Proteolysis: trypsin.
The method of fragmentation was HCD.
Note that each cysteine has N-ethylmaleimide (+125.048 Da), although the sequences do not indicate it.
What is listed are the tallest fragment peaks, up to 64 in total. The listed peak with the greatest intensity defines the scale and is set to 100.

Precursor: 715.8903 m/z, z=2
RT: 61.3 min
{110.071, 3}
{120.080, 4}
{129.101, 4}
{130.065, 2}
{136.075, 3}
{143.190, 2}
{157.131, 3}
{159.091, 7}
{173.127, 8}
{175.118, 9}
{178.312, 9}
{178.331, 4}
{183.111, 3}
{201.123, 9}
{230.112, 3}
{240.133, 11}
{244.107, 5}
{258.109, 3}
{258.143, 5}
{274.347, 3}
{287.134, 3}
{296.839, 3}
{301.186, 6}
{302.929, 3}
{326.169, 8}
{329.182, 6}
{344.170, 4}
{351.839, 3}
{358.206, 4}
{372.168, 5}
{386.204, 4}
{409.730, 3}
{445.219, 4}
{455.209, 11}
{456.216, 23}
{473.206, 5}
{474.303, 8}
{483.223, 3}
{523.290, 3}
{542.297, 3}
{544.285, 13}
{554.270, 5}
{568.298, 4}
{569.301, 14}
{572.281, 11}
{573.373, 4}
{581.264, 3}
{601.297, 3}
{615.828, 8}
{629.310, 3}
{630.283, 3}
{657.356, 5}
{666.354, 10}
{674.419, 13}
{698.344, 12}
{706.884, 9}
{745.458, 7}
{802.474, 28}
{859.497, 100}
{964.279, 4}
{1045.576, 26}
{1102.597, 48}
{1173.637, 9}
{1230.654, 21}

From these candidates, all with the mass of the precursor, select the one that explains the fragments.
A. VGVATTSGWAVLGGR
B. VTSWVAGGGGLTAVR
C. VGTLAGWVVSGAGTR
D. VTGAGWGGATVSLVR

Option D. Tally of matched b and y ions: 2 for A, 5 for B, 4 for C and 20 for D.

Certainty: 99%
Fragment annotation: immonium W (159.091) | a2 (173.127) | y1 (175.118) | b2-H2O (183.111) | b2 (201.123) | int TGA (230.112) | b3-H2O (240.133) | int GW (244.107) | b3 (258.143) | int TGAG (287.134) | a4 (301.186) | b4 (329.182) | a5 (358.206) | int GAGW (372.168) | b5 (386.204) | y4 (474.303) | y10^2 (523.290) | a6 (544.285) | b6-H2O (554.270) | b6 (572.281) | y5 (573.373) | y13^2 (615.828) | b7 (629.310) | y14-H2O^2 (657.356) | y14^2 (666.354) | y6 (674.419) | parent-H2O^2 (706.884) | y7 (745.458) | y8 (802.474) | y9 (859.497) | y10 (1045.576) | y11 (1102.597) | y12 (1173.637) | y13 (1230.654)